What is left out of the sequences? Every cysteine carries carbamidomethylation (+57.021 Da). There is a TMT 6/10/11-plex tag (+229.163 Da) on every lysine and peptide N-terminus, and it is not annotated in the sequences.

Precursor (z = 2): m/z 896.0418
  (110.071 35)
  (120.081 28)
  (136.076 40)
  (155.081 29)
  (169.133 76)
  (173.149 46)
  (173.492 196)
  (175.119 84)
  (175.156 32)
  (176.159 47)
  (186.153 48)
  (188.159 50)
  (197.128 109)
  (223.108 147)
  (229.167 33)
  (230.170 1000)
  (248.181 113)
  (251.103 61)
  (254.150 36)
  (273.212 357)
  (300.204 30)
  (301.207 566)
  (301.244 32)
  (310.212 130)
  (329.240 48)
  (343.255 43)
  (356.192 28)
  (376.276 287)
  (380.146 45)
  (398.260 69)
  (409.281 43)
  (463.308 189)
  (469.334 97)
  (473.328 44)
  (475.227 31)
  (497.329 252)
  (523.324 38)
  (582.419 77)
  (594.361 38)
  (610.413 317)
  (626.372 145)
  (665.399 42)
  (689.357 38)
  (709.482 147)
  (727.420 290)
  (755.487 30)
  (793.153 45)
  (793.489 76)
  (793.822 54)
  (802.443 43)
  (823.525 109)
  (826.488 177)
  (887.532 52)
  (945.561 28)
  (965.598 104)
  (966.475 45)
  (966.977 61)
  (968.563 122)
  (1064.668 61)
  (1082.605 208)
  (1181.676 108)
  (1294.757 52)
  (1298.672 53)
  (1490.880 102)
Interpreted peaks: {"y1 +K": 376.276, "y2 +S": 463.308, "y3 +Y": 626.372, "y4 +T": 727.420, "y5 +V": 826.488, "y7 +AA": 968.563, "y8 +N": 1082.605, "y9 +V": 1181.676, "y10 +L": 1294.757, "y12 +PV": 1490.880, "b1 +A": 301.207, "b2 +P": 398.260, "b3 +V": 497.329, "b4 +L": 610.413, "b5 +V": 709.482, "b6 +N": 823.525, "b8 +AA": 965.598, "b9 +V": 1064.668, "a1": 273.212, "a3": 469.334, "a4": 582.419, "precursor-NH3^2": 887.532, "internal PV-CO": 169.133, "internal PV": 197.128, "internal YS-CO": 223.108, "internal YS": 251.103, "internal PVL": 310.212, "internal VNAA": 356.192, "internal PVLV": 409.281, "internal PVLVN": 523.324, "internal PVLVNA": 594.361, "imm. Y": 136.076, "cleaved tag": 230.170}
Shortlist: {"APVLVNAAVTYSK": "near certain"}
Elemental formula: C77[13C]8H141N17[15N]2O22 | Precursor mass error: -1.0 ppm | Matched intensity: 78% | Bonds covered: 11 of 12 | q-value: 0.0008 | From protein: ATP synthase F(0) complex subunit g, mitochondrial (ATP5MG, A0A287A725) | Protein's organism: Sus scrofa | Residues whose order the peaks leave open: none

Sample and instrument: Species: Sus scrofa domesticus. Sample conditions: strain: Large White; material: myocardial tissue. Digestion enzyme: trypsin. Instrument used: Orbitrap Fusion. Fragmentation used: HCD.